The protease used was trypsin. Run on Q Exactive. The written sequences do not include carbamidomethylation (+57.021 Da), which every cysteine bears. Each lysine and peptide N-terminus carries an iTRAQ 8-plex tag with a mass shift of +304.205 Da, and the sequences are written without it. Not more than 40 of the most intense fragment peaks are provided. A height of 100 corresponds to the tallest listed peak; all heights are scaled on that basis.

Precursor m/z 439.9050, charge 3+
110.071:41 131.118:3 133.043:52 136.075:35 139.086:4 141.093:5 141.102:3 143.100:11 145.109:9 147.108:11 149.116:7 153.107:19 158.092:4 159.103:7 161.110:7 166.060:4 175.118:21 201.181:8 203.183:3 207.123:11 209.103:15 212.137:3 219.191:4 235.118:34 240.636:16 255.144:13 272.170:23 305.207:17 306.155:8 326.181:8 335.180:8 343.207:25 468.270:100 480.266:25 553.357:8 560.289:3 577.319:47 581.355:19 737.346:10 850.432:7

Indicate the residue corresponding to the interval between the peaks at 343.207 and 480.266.
For a gap of 137.059, the match is histidine (H), with residue mass 137.059.

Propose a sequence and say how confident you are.
YICPHAPR
Estimated confidence: confident

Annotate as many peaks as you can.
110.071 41 immonium H
131.118 3 none
133.043 52 immonium C(cam)
136.075 35 immonium Y
139.086 4 none
141.093 5 none
141.102 3 none
143.100 11 none
145.109 9 none
147.108 11 none
149.116 7 none
153.107 19 none
158.092 4 y1-NH3
159.103 7 none
161.110 7 none
166.060 4 none
175.118 21 y1
201.181 8 none
203.183 3 none
207.123 11 int PH-CO
209.103 15 int HA
212.137 3 none
219.191 4 none
235.118 34 int PH
240.636 16 y4++
255.144 13 y2-NH3
272.170 23 y2
305.207 17 none
306.155 8 int PHA
326.181 8 y3-NH3
335.180 8 none
343.207 25 y3
468.270 100 b1
480.266 25 y4
553.357 8 a2
560.289 3 y5-NH3
577.319 47 y5
581.355 19 b2
737.346 10 y6
850.432 7 y7

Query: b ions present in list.
b1 and b2.